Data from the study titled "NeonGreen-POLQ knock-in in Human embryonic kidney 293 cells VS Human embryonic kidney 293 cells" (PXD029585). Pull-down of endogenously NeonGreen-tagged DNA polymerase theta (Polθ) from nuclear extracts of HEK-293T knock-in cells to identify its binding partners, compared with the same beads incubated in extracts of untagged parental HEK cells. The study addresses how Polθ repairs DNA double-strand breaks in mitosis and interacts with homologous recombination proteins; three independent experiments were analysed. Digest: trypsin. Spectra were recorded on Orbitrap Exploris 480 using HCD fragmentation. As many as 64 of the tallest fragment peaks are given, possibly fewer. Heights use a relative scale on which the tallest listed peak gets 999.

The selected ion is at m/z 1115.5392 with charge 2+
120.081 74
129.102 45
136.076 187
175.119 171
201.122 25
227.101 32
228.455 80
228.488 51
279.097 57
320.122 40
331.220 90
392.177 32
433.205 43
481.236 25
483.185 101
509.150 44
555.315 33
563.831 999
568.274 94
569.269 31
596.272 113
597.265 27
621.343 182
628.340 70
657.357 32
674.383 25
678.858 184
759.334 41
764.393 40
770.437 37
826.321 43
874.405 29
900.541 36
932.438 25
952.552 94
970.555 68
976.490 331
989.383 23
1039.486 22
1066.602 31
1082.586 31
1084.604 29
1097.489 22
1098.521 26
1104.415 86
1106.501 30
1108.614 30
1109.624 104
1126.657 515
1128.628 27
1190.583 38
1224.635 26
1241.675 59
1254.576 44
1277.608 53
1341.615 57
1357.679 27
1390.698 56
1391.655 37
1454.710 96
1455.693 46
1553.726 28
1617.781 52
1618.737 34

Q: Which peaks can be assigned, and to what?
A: y(1) 175.119; y(2) 331.220; y(9) 1126.657; y(9)(2+) 563.831; y(10) 1241.675; y(10)(2+) 621.343; y(11)(2+) 678.858; y(16)(2+) 976.490; b(2) 279.097; b(4) 483.185; b(5) 596.272; b(6) 759.334; b(8) 989.383; b(9) 1104.415; y(9)-NH3 1109.624; y(9)-NH3(2+) 555.315; y(12)-NH3 1454.710; y(13)-NH3 1617.781; a(5) 568.274; internal PE 227.101; internal DFG 320.122; internal DFGI 433.205; internal YDDD 509.150; immonium F 120.081; immonium Y 136.076

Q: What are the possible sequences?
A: YDFGIYDDDPEIITLERR
How sure: secure

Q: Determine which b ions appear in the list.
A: b2, b4, b5, b6, b8 and b9.

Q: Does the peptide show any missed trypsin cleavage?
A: The count is 1, after R17.

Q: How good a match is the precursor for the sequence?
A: Taking 1115.5368 as the calculated m/z, the error equals +2.2 ppm.